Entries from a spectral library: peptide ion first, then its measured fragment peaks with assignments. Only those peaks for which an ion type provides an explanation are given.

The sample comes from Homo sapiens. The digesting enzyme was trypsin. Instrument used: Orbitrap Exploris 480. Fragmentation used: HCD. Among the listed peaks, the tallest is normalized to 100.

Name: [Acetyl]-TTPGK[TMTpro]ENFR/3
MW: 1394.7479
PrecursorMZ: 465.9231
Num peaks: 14
112.087 16 R-NH3 immonium
116.071 16 a1
120.081 25 F immonium
158.092 19 y1-NH3
175.119 78 y1
227.102 35 b2-H2O
305.214 76 cleaved tag
322.188 19 y2
384.555 22 y7+++
436.230 33 y3
499.295 16 y5++
527.802 100 y6++
565.273 27 y4
576.328 64 y7++
Estimated probability: 99%